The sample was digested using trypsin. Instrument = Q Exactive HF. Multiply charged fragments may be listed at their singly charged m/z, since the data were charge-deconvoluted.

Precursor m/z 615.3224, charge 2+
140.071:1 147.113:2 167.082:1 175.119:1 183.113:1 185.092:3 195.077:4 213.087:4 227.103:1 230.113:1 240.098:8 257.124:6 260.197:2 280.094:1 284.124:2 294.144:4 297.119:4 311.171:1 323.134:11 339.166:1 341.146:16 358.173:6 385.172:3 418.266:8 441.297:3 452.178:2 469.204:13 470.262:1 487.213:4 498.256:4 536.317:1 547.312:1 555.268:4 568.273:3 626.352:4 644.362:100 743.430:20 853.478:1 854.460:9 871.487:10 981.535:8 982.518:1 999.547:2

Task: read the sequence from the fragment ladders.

The precursor at m/z 615.3224, charge 2+, has a neutral mass of 1228.630 Da.

Starting from water plus a proton (19.018), the y series reads from the C-terminus:
y1 147.113: +128.095 = K
y2 260.197: +113.084 = L/I
y4 418.266: +158.069 = possibly A + S, or G + T (order not shown)
y5 547.312: +129.046 = E
y6 644.362: +97.050 = P
y7 743.430: +99.068 = V
y8 871.487: +128.057 = Q
y9 999.547: +128.060 = Q
Last y ion to MH+: 230.09 = possibly E + T, or M + V (order not shown)

Putting the steps together: <gap 230.09>QQVPE<gap 158.069>LK. This is not a full sequence. L = Leu or Ile.

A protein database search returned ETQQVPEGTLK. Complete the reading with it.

230.09 Da is ET, whose residues add up to 230.090.
158.069 Da is GT, whose residues add up to 158.069.
The whole peptide comes to 1228.630 Da, against 1228.630 measured.

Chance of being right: 99%
Assigned peaks:
m/z 644.36: y6
m/z 743.43: y7
m/z 341.15: b3-H2O
m/z 469.20: b4-H2O
m/z 871.49: y8
m/z 854.46: y8-NH3
m/z 981.54: y9-H2O
m/z 418.27: y4
m/z 358.17: internal TQQ
m/z 257.12: internal QQ
m/z 626.35: y6-H2O
m/z 213.09: b2-H2O
m/z 487.21: b4
m/z 498.26: internal PEGTL
m/z 385.17: internal PEGT
m/z 568.27: b5-H2O
m/z 284.12: internal PEG
m/z 147.11: y1
m/z 999.55: y9
m/z 260.20: y2
m/z 547.31: y5
m/z 227.10: internal PE
m/z 853.48: y8-H2O
m/z 230.11: internal TQ
m/z 982.52: y9-NH3